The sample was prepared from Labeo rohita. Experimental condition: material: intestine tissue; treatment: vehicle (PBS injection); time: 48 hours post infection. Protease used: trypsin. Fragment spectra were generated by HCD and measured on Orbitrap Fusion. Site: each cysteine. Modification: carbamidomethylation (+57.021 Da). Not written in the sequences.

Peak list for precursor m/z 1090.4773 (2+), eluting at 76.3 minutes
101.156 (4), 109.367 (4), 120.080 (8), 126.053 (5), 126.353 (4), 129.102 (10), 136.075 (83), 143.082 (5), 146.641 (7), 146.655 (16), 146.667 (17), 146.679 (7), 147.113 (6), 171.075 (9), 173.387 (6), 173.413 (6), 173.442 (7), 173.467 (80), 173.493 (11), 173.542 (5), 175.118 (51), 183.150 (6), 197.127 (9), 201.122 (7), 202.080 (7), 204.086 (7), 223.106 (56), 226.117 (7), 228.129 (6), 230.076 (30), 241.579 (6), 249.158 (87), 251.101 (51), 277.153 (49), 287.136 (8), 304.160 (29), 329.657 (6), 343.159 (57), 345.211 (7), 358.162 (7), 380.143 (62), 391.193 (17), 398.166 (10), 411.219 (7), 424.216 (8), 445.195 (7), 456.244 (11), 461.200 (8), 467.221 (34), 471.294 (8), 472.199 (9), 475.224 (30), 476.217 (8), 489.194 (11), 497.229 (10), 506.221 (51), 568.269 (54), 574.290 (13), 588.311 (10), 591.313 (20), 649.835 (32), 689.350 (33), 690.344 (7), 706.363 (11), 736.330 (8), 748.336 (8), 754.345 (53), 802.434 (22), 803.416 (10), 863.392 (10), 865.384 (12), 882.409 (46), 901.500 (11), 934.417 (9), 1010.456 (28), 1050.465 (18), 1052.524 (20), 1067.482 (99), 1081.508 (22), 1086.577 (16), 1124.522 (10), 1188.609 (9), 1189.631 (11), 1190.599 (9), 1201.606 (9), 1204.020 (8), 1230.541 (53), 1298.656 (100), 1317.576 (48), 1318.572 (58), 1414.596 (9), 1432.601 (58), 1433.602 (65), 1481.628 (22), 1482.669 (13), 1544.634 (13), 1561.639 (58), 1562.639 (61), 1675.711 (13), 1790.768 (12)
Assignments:
175.118  y1
304.160  y2
467.221  y3
568.269  y4
754.345  y5
882.409  y6
1010.456  y7
1067.482  y8
1230.541  y9
1317.576  y10
1432.601  y11
1561.639  y12
277.153  b2
391.193  b3
506.221  b4
287.136  y2-NH3
736.330  y5-H2O
865.384  y6-NH3
1050.465  y8-NH3
1414.596  y11-H2O
489.194  b4-NH3
249.158  a2
202.080  internal-ND-CO
223.106  internal-SY-CO
230.076  internal-ND
251.101  internal-SY
343.159  internal-LND
456.244  internal-LNDL
472.199  internal-NDLE
136.075  immonium Y
1318.572  y10 iso1
1433.602  y11 iso1
1562.639  y12 iso1
Proposed sequence: YLNDLEDSYGQQWTYER
Conf.: 0.99
Lower-ranked matches: none found
PTMs: none | Calculated monoisotopic mass: 2178.9494 Da | Mass error: -4.3 ppm | Explained intensity: 60% | Bond coverage: 15 of 16 | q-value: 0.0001